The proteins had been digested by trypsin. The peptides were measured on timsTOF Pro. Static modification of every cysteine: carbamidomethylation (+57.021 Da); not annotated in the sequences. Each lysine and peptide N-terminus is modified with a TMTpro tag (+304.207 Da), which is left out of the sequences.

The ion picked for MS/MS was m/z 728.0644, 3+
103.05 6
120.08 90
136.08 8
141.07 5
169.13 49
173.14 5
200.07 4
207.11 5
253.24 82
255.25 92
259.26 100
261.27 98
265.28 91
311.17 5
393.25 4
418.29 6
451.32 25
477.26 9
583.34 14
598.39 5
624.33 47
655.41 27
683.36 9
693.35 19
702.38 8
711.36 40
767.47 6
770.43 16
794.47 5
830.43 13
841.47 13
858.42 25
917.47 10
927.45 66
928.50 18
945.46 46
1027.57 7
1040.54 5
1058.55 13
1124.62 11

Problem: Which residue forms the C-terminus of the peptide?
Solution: K = lysine.

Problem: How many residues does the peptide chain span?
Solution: It has 15 residues.

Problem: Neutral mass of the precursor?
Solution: 2181.171 Da, from (m/z − 1.00728) × 3.

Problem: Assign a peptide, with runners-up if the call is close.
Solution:
  DGFSFSIPVSADGFK	high

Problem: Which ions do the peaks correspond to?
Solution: 120.08 F immonium, 927.45 b6-H2O, 624.33 b3, 945.46 b6, 711.36 b4, 655.41 y3, 451.32 y1, 858.42 b5, 693.35 b4-H2O, 928.50 y6, 770.43 y4, 1058.55 b7, 841.47 y5, 830.43 a5, 1124.62 y8, 917.47 a6, 477.26 b2, 683.36 a4, 1027.57 y7, 598.39 y2, 1040.54 b7-H2O

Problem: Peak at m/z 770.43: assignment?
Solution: The signal at m/z 770.43 is annotated y4: the last 4 residues (DGFK), charge 1+.

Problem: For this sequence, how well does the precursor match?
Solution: The calculated value is m/z 728.0607, and the resulting error is +5.1 ppm.